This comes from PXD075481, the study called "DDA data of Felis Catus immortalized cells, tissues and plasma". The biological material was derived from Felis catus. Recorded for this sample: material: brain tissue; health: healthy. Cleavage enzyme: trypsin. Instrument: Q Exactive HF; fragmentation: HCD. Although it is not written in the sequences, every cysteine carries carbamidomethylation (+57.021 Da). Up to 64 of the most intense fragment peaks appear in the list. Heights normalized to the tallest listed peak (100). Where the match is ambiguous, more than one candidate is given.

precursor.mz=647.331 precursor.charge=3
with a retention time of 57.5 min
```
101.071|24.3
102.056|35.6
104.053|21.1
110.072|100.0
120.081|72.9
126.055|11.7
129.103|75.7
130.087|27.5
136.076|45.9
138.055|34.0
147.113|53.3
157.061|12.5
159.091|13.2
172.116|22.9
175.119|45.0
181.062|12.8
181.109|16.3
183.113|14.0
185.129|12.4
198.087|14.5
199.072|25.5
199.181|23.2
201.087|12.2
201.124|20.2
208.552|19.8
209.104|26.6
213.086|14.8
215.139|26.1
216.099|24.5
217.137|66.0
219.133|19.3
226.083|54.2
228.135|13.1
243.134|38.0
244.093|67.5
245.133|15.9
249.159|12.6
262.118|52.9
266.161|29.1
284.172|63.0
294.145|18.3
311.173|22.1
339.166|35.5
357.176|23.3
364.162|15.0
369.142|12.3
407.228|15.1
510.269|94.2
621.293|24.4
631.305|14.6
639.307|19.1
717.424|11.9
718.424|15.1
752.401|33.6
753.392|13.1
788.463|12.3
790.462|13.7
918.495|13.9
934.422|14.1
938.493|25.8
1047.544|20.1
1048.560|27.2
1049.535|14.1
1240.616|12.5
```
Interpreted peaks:
mz,ion
147.113,y1 +K
284.172,y2 +H
510.269,y4 +PE
639.307,y5 +E
752.401,y6 +I
938.493,y8 +SV
1240.616,y11 +SSQ
244.093,b2 +EN
357.176,b3 +L
129.103,y1-H2O
130.087,y1-NH3
266.161,y2-H2O
621.293,y5-H2O
1049.535,y9-NH3
226.083,b2-H2O
339.166,b3-H2O
102.056,a1
216.099,a2
215.139,int. IE-CO
228.135,int. NL
243.134,int. IE
364.162,int. PEH
101.071,imm Q
110.072,imm H
Potential peptides: {"ENLIETSSQSVIEPEHK": "confident"}
PTMs: none; Calculated monoisotopic mass: 1938.9535 Da; Intensity explained: 51%; From protein: Reticulon (RTN4, A0ABI7VS56); Order taken from the database: E1-N2, I4-T6, S7-Q9, S10-V11, P14-E15